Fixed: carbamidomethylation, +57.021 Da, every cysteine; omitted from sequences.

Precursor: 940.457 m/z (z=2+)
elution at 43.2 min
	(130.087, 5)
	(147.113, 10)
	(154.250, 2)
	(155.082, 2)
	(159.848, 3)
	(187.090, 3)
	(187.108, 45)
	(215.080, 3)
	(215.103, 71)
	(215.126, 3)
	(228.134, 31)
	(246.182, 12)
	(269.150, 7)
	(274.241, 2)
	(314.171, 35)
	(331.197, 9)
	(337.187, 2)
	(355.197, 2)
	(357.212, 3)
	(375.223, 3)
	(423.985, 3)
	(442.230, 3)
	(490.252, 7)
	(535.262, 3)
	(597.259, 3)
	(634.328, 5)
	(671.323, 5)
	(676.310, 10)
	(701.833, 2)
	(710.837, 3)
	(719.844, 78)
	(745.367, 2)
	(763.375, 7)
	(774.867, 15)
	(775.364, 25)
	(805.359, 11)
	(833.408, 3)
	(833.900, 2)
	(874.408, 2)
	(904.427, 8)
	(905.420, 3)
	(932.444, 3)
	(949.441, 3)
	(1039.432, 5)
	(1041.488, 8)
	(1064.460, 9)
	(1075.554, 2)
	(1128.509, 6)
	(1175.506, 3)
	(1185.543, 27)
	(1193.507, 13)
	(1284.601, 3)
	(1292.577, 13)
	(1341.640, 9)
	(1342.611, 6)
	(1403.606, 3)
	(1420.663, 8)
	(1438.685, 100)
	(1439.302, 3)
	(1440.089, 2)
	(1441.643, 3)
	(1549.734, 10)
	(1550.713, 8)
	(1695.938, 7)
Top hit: DVVQPGVGSHVEGEDEVK
Assignment confidence: 99%
Lower-ranked matches: none
Intensity explained: 78%; Backbone bonds with an ion: 15 of 17; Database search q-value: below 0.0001; Order not fixed by the main ion series: D1-V2, G13-E14
Fragment annotation: y14 at 1438.69, y14²⁺ at 719.84, b2 at 215.10, a2 at 187.11, b3 at 314.17, internal-VQ at 228.13, y11 at 1185.54, y15-NH3²⁺ at 775.36, y15-H2O²⁺ at 774.87, y2 at 246.18, y7 at 805.36, y6 at 676.31, y1 at 147.11, y13 at 1341.64, y14-H2O at 1420.66, y8 at 904.43, y9 at 1041.49, y4 at 490.25, y10 at 1128.51, y1-NH3 at 130.09, y13²⁺ at 671.32, y14-H2O²⁺ at 710.84, y3-H2O at 357.21, y3 at 375.22, y12 at 1284.60, b4 at 442.23, y16²⁺ at 833.41, internal-PGVGSH at 535.26, internal-PG at 155.08, b11 at 1075.55

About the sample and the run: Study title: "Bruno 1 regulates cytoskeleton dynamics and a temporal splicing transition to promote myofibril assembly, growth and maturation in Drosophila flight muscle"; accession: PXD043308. The sample under study is from Drosophila melanogaster. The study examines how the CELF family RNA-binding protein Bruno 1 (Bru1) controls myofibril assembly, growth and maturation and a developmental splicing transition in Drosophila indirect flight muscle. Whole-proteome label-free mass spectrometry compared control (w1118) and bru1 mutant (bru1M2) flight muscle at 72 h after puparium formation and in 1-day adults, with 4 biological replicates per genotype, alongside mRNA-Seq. Recorded for this sample: material: flight muscle. Cleaved with trypsin. For these measurements the instrument was Q Exactive HF and fragmentation was done by HCD.